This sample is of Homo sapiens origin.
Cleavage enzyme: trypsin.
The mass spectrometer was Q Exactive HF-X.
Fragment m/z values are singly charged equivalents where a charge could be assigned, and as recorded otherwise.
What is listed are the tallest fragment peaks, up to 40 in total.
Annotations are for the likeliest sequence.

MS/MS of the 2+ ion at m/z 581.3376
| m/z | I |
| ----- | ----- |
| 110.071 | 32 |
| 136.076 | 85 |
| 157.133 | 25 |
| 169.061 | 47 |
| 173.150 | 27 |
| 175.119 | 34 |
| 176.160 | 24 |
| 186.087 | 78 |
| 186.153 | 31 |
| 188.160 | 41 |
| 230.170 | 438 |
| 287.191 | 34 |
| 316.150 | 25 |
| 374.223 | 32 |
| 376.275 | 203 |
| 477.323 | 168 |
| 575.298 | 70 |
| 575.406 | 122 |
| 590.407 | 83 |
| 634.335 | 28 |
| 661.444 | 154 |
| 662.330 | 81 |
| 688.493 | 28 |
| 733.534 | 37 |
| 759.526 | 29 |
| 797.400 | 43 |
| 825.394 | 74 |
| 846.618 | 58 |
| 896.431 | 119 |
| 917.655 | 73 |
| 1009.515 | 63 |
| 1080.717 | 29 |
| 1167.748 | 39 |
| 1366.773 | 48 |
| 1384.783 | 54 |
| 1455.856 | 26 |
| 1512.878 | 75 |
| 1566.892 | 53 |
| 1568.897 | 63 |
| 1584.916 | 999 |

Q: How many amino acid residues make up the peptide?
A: Residues: 9.

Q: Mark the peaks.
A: 169.061 is b(2)-NH3, 186.087 is b(2), 230.170 is tag ion, 376.275 is y(1), 477.323 is y(2), 590.407 is y(3), 661.444 is y(4)

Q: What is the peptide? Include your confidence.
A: {"GQSDIAITK[TMT6plex]": 0.99}

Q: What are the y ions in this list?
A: y1, y2, y3 and y4.

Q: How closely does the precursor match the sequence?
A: Calculated m/z 581.3375 implies an error of +0.2 ppm.